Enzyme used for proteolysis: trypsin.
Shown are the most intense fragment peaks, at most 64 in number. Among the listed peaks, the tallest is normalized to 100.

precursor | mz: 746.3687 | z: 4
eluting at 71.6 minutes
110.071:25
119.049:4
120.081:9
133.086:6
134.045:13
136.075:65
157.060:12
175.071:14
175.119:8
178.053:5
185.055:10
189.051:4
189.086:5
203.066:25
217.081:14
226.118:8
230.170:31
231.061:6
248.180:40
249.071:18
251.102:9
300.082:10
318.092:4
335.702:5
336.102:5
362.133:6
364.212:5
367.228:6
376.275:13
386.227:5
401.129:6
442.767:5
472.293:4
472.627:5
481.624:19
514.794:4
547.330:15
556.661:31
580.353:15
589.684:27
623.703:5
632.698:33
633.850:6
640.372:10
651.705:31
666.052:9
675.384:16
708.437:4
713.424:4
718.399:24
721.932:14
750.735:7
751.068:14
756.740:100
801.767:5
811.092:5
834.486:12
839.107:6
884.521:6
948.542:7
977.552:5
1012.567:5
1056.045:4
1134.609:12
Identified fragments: [(134.045, "y1 +D"), (249.071, "y2 +D"), (336.102, "y3 +S"), (335.702, "b3(2+) +[TMT6plex]-RFH"), (386.227, "b4(2+) +T"), (884.521, "b5 +L"), (442.767, "b5(2+)"), (514.794, "b7(2+) +SG"), (721.932, "b9(2+) +GK[TMT6plex]"), (481.624, "b9(3+)"), (834.486, "b11(2+) +PQ"), (556.661, "b11(3+)"), (589.684, "b12(3+) +V"), (948.542, "b13(2+) +E"), (632.698, "b13(3+)"), (651.705, "b14(3+) +G"), (1012.567, "b15(2+) +A"), (675.384, "b15(3+)"), (718.399, "b16(3+) +E"), (1134.609, "b17(2+) +D"), (756.740, "b17(3+)"), (811.092, "b18(3+) +Y"), (231.061, "y2-H2O"), (318.092, "y3-H2O"), (713.424, "b9-NH3(2+)"), (175.071, "int(DS-CO)"), (185.055, "int(DS-H2O)"), (189.086, "int(TD-CO)"), (203.066, "int(DS)"), (217.081, "int(TD)"), (226.118, "int(PQ)"), (110.071, "immonium H"), (120.081, "immonium F"), (136.075, "immonium Y"), (230.170, "cleaved tag")]
Proposed sequence: [TMT6plex]-RFHTLSGGK[TMT6plex]PQVEGAEDYTDSDD
P(correct): 0.99
Modifications: a TMT 6/10/11-plex tag on the N-terminus and a TMT 6/10/11-plex tag on K9; Calculated mass: 2981.4409 Da; Matched intensity: 71%; Residues the ladder does not order: R1-H3, S6-G7, G8-K9, P10-Q11, T19-D20